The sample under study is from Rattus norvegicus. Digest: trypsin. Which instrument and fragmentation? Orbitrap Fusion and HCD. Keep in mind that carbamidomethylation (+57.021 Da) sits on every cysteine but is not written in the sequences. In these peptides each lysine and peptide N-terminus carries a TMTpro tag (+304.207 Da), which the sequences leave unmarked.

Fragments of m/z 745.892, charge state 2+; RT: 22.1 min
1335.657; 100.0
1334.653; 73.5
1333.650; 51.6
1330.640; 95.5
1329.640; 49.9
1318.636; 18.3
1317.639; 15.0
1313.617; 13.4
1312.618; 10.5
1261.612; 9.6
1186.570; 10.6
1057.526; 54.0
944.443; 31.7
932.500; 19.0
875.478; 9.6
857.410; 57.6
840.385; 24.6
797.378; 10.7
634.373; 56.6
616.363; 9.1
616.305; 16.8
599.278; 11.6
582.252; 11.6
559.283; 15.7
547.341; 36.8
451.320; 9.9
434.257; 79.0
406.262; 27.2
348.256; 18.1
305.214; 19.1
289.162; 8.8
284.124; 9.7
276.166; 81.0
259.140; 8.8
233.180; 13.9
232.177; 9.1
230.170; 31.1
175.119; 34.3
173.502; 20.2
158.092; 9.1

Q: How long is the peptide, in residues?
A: A total of 12 residues.

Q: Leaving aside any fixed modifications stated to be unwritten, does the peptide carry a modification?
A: Nope.

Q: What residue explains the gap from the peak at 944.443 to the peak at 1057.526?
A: The difference is 113.083, which corresponds to leucine or isoleucine (L/I), residue mass 113.084.

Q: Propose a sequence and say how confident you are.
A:
1) ELSPGSGPGETR (prob. 99%)

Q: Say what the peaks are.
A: 175.119 (y1) | 276.166 (y2) | 559.283 (y5) | 616.305 (y6) | 857.410 (y9) | 944.443 (y10) | 1057.526 (y11) | 434.257 (b1) | 547.341 (b2) | 634.373 (b3) | 875.478 (b6) | 932.500 (b7) | 158.092 (y1-NH3) | 259.140 (y2-NH3) | 599.278 (y6-NH3) | 840.385 (y9-NH3) | 616.363 (b3-H2O) | 406.262 (a1) | 284.124 (internal-PGE) | 305.214 (cleaved tag)

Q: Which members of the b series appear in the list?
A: b1, b2, b3, b6 and b7.

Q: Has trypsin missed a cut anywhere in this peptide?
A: Missed sites: 0.

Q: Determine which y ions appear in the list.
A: y1, y2, y5, y6, y9, y10 and y11.

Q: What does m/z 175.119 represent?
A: Ion y1 is the peak at m/z 175.119: the last residue (R), charge 1+.